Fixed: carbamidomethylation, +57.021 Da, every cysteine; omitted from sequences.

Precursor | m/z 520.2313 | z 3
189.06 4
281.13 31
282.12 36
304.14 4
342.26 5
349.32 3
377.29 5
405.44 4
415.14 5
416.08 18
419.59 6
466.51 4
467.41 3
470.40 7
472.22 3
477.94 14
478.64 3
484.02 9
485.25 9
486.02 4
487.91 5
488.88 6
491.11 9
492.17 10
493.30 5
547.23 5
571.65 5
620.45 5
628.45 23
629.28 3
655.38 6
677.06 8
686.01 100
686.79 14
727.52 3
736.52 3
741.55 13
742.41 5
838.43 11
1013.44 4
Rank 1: STDNKPCTYDTTR [firm, 99%]
Mods: only the fixed ones
Mass error: -0.6 ppm
Bond coverage: 8 of 12
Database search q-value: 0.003
Order not fixed by the main ion series: P6-T8, T11-R13
Ions assigned:
y11²⁺ 686.01
y10²⁺ 628.45
y4 492.17
y5 655.38
y3 377.29
y9²⁺ 571.65
y8 1013.44
b2 189.06
b3 304.14
y12²⁺ 736.52

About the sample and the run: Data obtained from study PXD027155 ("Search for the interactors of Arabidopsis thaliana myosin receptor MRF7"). Organism: Arabidopsis thaliana. The sample: strain: Col-0; material: whole seedlings; genotype: overexpression of GFP-ΔMRF7 (lacking DUF593); treatment: GFP-Trap pull-down; time: 2 weeks; medium: half-strength MS agar; extract: GFP-Trap co-immunoprecipitate, in-gel trypsin digest. Digest: trypsin. Spectra were acquired by CID fragmentation; the instrument was LTQ Orbitrap Velos. Fragments were measured at unit resolution, so match them within 0.5 m/z.